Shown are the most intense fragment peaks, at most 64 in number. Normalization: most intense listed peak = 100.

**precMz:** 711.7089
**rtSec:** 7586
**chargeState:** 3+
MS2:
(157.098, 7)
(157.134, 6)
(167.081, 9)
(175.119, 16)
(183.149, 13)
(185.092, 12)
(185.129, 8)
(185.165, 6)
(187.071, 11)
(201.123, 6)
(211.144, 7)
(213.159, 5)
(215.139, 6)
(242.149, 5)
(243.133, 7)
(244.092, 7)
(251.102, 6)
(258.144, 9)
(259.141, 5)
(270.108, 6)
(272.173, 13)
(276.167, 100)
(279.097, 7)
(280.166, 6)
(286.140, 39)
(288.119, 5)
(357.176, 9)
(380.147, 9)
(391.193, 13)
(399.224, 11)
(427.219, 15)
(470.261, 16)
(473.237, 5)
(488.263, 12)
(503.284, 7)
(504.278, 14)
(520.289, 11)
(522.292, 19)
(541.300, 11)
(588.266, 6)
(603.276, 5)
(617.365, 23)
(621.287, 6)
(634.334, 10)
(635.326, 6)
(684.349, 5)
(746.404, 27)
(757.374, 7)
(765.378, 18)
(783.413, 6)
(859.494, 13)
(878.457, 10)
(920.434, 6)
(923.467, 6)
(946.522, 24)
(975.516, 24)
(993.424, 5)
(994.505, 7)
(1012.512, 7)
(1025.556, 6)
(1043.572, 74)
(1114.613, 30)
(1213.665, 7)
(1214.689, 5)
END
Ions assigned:
| m/z | ion |
|---|---|
| 276.167 | y2 |
| 1043.572 | y9 |
| 286.140 | b3 |
| 1114.613 | y10 |
| 746.404 | y6 |
| 946.522 | y8 |
| 617.365 | y5 |
| 522.292 | y9 2+ |
| 175.119 | y1 |
| 470.261 | b5 |
| 427.219 | int. PSLE |
| 504.278 | y4 |
| 391.193 | y3 |
| 859.494 | y7 |
| 185.092 | int. PS |
| 399.224 | b4 |
| 541.300 | b6 |
| 187.071 | b2 |
| 380.147 | int. TDY |
| 258.144 | a3 |
| 167.081 | int. PS-H2O |
| 185.129 | int. LA |
| 279.097 | int. DY |
| 243.133 | int. LE |
| 157.098 | int. PS-CO |
| 757.374 | b8 |
| 251.102 | int. DY-CO |
| 215.139 | int. LE-CO |
| 920.434 | b9 |
| 157.134 | int. LA-CO |
| 185.165 | int. VL-CO |
| 270.108 | int. ATD-H2O |
| 201.123 | int. SL |
| 1025.556 | y9-H2O |
| 288.119 | int. ATD |
| 259.141 | y2-NH3 |
| 213.159 | int. VL |
Interpretation: ADVLAATDYVAPSLEILDTR - 0.99
Modified residues: none | Calculated monoisotopic mass: 2132.1001 Da | Cleavages seen: 17 of 19 | Protein: 2-oxo-hepta-3-ene-1,7-dioic acid hydratase, putative (SPOA0024, Q5LLJ4) | Position in protein: 124-143 | Precursor neutral mass: 2132.105 Da | Order taken from the database: A1-D2, T7-D8
Another precursor seems to contribute: GGELSYAAVGTFDNLNPFTR, 3+, precursor 710.35. Ions: b3 244.092, b4 357.176, y4 520.289, y5 634.334

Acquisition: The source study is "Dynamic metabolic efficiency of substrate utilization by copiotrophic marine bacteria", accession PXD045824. Species listed for the study: Alteromonas macleodii and Ruegeria pomeroyi DSS-3. Enzyme used for proteolysis: trypsin. Spectrometer: Orbitrap Fusion.